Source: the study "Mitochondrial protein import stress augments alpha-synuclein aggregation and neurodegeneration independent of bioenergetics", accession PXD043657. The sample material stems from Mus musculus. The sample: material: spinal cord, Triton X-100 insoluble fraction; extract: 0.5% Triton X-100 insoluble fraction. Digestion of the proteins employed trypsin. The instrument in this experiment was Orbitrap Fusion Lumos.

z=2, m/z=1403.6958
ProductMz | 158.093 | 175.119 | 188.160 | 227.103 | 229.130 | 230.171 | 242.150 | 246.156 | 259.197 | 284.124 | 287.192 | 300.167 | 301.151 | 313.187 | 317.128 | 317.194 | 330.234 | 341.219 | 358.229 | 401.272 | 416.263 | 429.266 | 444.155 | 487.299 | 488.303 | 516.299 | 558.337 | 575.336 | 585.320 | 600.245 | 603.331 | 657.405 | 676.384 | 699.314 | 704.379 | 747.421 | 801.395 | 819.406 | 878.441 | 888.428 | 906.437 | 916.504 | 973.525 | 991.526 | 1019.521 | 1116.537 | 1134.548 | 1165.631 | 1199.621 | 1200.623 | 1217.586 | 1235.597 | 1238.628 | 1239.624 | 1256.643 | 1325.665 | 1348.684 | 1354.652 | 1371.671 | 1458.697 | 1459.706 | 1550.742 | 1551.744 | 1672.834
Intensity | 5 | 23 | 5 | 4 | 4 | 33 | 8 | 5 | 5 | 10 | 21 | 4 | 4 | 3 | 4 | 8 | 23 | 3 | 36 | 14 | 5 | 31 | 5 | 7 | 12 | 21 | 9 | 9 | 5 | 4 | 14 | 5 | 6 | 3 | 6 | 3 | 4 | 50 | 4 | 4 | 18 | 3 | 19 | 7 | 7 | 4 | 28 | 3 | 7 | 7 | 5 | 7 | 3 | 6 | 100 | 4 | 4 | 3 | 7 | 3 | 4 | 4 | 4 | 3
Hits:
1) [TMT6plex]-GAASSTDSLDTLSN[Deamidated]GPEGC[Carbamidomethyl]VVAAVAAR: 99%
Chemical formula: C112[13C]4H193N32[15N]O45S | Precursor error: +4.2 ppm | Share of listed intensity explained: 96% | Bond coverage: 24 of 26 | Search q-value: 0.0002
Ions assigned: 175.119 (y1), 246.156 (y2), 317.194 (y3), 416.263 (y4), 487.299 (y5), 558.337 (y6), 657.405 (y7), 916.504 (y9), 973.525 (y10), 1199.621 (y12), 1256.643 (y13), 1371.671 (y14), 1458.697 (y15), 1672.834 (y17), 287.192 (b1), 358.229 (b2), 429.266 (b3), 516.299 (b4), 603.331 (b5), 704.379 (b6), 819.406 (b7), 906.437 (b8), 1019.521 (b9), 1134.548 (b10), 1235.597 (b11), 1348.684 (b12), 1550.742 (b14), 158.093 (y1-17), 229.130 (y2-17), 300.167 (y3-17), 1238.628 (y13-18), 1239.624 (y13-17), 1354.652 (y14-17), 585.320 (b5-18), 801.395 (b7-18), 888.428 (b8-18), 1116.537 (b10-18), 1217.586 (b11-18), 259.197 (a1), 330.234 (a2), 401.272 (a3), 488.303 (a4), 575.336 (a5), 676.384 (a6), 878.441 (a8), 991.526 (a9), 227.103 (internal-PE), 242.150 (internal-VAA), 284.124 (internal-GPE), 313.187 (internal-AAVA), 317.128 (internal-GC[Carbamidomethyl]V), 341.219 (internal-VVAA), 444.155 (internal-PEGC[Carbamidomethyl]), 230.171 (intact tag), 1200.623 (y12+i), 1459.706 (y15+i), 1551.744 (b14+i)